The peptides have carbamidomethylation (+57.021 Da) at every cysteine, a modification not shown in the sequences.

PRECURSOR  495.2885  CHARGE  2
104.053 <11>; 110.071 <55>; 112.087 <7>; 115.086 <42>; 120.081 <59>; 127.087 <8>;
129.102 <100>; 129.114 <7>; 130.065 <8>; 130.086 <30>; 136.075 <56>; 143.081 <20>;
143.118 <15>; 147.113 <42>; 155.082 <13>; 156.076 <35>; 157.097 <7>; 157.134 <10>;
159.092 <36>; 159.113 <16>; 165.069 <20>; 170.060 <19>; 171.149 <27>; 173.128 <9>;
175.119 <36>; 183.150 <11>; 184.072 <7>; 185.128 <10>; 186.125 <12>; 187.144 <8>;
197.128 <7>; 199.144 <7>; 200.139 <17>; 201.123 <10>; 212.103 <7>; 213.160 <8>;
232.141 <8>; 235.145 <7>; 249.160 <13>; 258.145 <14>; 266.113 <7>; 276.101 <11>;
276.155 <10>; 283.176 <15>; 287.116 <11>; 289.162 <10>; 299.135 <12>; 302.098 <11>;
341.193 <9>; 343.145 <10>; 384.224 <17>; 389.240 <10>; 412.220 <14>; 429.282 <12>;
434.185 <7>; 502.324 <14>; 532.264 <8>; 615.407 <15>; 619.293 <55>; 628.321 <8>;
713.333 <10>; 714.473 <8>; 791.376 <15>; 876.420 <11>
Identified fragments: 147.11 [y1] | 276.16 [y2] | 389.24 [y3] | 502.32 [y4] | 615.41 [y5] | 714.47 [y6] | 276.10 [b2] | 129.10 [y1-H2O] | 130.09 [y1-NH3] | 258.15 [y2-H2O] | 212.10 [b2-CH4SO] | 104.05 [M immonium]
Rank 1: M[+15.9949]QVILLEK
Assignment confidence: very likely
Alternatives: none
Chemical formula: C44H80N10O13S
Monoisotopic mass: 988.5627 Da
Precursor mass error: -0.3 ppm
Share of listed intensity explained: 24%
Bonds covered: 6 of 7
Species: Cupriavidus metallidurans

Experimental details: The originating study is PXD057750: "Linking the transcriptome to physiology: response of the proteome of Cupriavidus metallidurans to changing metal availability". Organism of origin: Cupriavidus metallidurans CH34. Sample conditions: medium: Tris-buffered mineral salt medium with sodium gluconate. Proteolysis was carried out with trypsin. Data were collected with HCD fragmentation on Orbitrap Exploris 480.